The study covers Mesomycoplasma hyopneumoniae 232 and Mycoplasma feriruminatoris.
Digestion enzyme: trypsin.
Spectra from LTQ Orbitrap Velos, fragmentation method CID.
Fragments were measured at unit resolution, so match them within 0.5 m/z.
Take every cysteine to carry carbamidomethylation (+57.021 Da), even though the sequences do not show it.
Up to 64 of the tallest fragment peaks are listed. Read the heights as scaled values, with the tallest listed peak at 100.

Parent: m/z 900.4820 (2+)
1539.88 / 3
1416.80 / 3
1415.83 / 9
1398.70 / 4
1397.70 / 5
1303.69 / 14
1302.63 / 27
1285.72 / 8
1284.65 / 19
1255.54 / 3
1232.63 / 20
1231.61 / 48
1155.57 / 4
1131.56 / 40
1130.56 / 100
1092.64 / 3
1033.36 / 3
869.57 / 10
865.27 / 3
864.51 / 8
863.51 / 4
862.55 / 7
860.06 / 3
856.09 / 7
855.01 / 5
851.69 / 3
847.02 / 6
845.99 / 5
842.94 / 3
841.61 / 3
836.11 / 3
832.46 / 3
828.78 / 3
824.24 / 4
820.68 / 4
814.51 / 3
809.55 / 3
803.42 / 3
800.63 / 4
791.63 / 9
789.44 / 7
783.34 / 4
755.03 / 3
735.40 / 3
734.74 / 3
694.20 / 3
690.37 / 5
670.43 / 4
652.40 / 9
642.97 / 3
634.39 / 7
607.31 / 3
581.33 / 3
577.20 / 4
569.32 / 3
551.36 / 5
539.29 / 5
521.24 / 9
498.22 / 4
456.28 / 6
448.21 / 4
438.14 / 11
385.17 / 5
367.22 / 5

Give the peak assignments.
448.21	y3 +WSR
577.20	y4 +E
690.37	y5 +L
789.44	y6 +V
1130.56	y9 +PED
1231.61	y10 +T
1302.63	y11 +A
1415.83	y12 +L
385.17	b4
498.22	b5 +L
569.32	b6 +A
670.43	b7 +T
1284.65	y11-H2O
1397.70	y12-H2O
791.63	y14-H2O++
367.22	b4-H2O
551.36	b6-H2O
652.40	b7-H2O
1092.64	b11-H2O
1131.56	y9 isotope
1232.63	y10 isotope
1285.72	y11-H2O isotope
1303.69	y11 isotope
1416.80	y12 isotope

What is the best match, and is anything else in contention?
ISLALATPEDVLEWSR, high, 99%

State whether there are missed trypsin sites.
No.

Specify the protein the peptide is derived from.
DNA-directed RNA polymerase subunit beta' (rpoC, Q5ZZS2, Mesomycoplasma hyopneumoniae), residues 20 to 35.